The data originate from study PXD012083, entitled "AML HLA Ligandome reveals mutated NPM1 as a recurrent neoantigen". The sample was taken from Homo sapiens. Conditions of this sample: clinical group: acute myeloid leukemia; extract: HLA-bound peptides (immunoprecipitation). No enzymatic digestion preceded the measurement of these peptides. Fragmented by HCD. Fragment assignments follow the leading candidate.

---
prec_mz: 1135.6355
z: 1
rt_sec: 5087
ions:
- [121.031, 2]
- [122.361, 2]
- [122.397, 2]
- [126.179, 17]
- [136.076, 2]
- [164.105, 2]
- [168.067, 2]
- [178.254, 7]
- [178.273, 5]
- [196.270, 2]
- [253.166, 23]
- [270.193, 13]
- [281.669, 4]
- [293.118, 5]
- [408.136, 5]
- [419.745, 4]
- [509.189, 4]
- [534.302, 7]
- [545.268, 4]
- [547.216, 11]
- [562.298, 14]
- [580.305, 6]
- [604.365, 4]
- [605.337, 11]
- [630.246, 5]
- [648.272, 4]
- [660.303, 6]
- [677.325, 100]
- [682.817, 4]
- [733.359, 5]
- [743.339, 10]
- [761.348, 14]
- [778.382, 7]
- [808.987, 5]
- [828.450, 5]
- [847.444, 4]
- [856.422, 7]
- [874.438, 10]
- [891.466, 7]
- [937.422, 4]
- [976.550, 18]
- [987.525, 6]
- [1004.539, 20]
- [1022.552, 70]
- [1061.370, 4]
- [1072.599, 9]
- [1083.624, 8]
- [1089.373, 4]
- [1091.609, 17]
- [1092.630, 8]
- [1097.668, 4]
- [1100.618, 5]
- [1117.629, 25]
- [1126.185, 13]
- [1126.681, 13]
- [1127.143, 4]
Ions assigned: 1022.552 = y8, 270.193 = b2 +LR, 562.298 = b4 +YE, 677.325 = b5 +D, 1004.539 = b8 +TLL, 545.268 = b4-NH3, 660.303 = b5-NH3, 761.348 = b6-NH3, 874.438 = b7-NH3, 534.302 = a4, 976.550 = a8, 1117.629 = precursor-H2O, 509.189 = internal-YEDT, 136.076 = imm Y
Top hit: LRYEDTLLL
Estimated probability: 0.99
Modified residues: none; Chemical formula: C52H86N12O16; Monoisotopic mass: 1134.6285 Da; Cleavages seen: 5 of 8; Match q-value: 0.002; Organism: Homo sapiens; Stretches of unproven order: Y3-E4, T6-L8